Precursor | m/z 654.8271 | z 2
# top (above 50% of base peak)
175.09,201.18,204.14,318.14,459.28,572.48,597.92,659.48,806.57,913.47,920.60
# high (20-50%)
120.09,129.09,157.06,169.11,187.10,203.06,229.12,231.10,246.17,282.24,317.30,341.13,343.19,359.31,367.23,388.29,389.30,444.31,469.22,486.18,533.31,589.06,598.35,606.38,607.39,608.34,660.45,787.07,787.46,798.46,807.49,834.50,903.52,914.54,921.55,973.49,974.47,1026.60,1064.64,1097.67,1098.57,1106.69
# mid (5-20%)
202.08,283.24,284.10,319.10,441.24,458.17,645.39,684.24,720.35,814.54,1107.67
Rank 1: SDDANFSIAAIGK
How sure: 99%
PTMs: none; Molecular formula: C56H89N15O21; Monoisotopic mass: 1307.6357 Da; Share of listed intensity explained: 43%; Cleavages seen: 10 of 12; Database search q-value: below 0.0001; Protein: Aminoglycoside N3'-acetyltransferase (Nmar_0144, A9A1S3); Location: 107-119; Organism: Nitrosopumilus maritimus; Measured neutral mass: 1307.640 Da
Peak assignments: 120.09: immonium F | 129.09: y1-H2O | 175.09: a2 | 203.06: b2 | 204.14: y2 | 317.30: y3 | 318.14: b3 | 388.29: y4 | 459.28: y5 | 486.18: b5-NH3 | 572.48: y6 | 659.48: y7 | 660.45: y7 isotope | 720.35: b7-NH3 | 806.57: y8 | 807.49: y8 isotope | 903.52: y9-NH3 or b9-H2O | 920.60: y9 | 1106.69: y11 | 1107.67: y11 isotope

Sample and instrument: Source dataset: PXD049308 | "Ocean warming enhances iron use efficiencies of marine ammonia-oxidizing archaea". The sample derives from Nitrosopumilus maritimus SCM1. The sample: strain: SCM1; material: whole cells; medium: trace metal clean medium with 1 mM ammonia. Protease: trypsin. Tandem mass spectra were obtained on Orbitrap Fusion. Low-resolution MS/MS; allow 0.5 m/z on fragment masses.